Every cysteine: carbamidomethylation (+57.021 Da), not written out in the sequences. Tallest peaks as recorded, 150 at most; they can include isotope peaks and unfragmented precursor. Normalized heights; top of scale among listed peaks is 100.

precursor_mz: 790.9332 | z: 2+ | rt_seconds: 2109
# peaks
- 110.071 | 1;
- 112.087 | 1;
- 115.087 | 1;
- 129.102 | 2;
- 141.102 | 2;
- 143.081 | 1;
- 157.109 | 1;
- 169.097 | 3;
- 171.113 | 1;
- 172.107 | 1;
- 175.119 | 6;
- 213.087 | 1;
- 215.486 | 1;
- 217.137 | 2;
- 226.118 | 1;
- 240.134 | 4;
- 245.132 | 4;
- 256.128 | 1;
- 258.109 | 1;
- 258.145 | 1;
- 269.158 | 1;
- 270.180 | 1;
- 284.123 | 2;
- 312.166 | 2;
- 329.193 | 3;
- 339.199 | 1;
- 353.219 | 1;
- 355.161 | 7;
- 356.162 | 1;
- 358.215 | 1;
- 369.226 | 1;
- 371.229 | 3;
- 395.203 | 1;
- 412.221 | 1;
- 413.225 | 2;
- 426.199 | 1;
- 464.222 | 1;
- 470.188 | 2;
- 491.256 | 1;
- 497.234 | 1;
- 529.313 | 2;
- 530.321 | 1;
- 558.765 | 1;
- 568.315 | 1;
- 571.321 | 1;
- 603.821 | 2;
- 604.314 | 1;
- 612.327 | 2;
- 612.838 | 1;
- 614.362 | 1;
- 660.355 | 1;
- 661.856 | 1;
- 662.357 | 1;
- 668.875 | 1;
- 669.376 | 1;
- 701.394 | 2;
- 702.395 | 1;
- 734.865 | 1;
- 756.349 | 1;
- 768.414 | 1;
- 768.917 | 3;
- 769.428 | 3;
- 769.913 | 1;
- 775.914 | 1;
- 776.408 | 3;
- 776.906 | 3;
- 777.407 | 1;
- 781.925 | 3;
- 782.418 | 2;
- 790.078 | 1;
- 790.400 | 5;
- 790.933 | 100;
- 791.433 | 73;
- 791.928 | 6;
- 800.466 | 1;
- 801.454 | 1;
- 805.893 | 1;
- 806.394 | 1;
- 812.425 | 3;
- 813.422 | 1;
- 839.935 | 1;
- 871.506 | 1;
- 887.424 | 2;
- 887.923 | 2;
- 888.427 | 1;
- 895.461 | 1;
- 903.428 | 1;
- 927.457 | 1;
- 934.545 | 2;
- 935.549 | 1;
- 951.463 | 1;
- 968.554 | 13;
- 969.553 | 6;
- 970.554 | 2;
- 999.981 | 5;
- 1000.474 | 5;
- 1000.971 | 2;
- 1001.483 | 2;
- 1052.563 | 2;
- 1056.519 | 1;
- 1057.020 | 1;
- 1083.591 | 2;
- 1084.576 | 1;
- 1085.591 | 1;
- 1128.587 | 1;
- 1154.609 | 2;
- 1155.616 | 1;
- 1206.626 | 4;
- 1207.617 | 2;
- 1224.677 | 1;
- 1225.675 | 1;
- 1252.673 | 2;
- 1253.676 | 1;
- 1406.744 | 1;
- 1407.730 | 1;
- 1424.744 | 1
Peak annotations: 175.119 y1+, 329.193 y3+, 529.313 y5+, 812.425 y8+, 612.327 y12++, 668.875 y13++, 245.132 b2+, 358.215 b3+, 1052.563 b10+, 1252.673 b12+, 1406.744 b14+, 157.109 y1-H2O+, 312.166 y3-NH3+, 1206.626 y12-NH3+, 603.821 y12-NH3++, 660.355 y13-NH3++, 217.137 a2+, 1224.677 a12+, 781.925 precursor-H2O++, 790.933 precursor++, 256.128 int(PTG), 284.123 int(PGE), 112.087 imm. R-NH3, 530.321 y5+ isotope, 669.376 y13++ isotope, 791.433 precursor++ isotope, 791.928 precursor++ 2nd isotope, 813.422 y8+ isotope, 1225.675 a12+ isotope, 1253.676 b12+ isotope
Peptide matches:
* MLLPTGRPGETVPGR: fairly confident, 90%
Mods: none
Calculated mass: 1579.8504 Da
Intensity explained: 64%
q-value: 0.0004
Species: Frankia alni
Likely interfering peptide: AADPAADPAVSSPAALR/2 at m/z 790.41, with 143.081 b2+, 258.109 b3+, 355.161 b4+, 426.199 b5+, 497.234 b6+, 614.362 y6+, 701.394 y7+, 800.466 y8+, 968.554 y10+, 1154.609 y12+

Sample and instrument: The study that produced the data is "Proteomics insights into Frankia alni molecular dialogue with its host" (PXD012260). The sample under study is from Frankia alni ACN14a. Proteins briefly run into SDS-PAGE, excised as a single band, trypsin-digested; peptides analysed by nanoLC-MS/MS on a Q Exactive HF. The sample: strain: ACN14a. The protease here was trypsin.